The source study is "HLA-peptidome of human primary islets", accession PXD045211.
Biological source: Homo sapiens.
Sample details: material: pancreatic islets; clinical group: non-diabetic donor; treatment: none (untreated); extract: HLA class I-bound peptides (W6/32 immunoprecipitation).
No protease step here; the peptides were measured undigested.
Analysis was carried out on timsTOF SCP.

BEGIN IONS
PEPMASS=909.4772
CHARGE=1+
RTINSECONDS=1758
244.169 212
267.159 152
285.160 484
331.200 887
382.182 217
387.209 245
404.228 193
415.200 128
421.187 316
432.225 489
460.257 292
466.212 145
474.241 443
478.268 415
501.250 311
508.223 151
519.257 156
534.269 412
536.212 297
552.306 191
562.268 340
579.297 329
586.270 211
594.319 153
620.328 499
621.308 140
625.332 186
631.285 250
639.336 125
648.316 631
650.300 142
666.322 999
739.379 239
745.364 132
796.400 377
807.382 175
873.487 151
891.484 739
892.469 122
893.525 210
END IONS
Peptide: LGNFFSPK [very likely, 90%]
Formula: C44H64N10O11
Calculated monoisotopic mass: 908.4756 Da
Precursor error: -6.2 ppm
Matched intensity: 61%
Cleavages seen: 6 of 7
Protein: Ras GTPase-activating-like protein IQGAP1 (IQGAP1, P46940)
Precursor neutral mass: 908.470 Da
Fragment assignments: 666.322 (b6), 331.200 (y3), 891.484 (precursor-H2O), 648.316 (b6-H2O), 432.225 (b4), 285.160 (b3), 478.268 (y4), 796.400 (y7), 562.268 (b5-NH3), 579.297 (b5), 460.257 (y4-H2O), 739.379 (y6), 382.182 (internal FFS), 244.169 (y2), 404.228 (a4), 625.332 (y5), 466.212 (internal GNFF), 745.364 (b7-H2O), 415.200 (b4-NH3), 892.469 (precursor-NH3)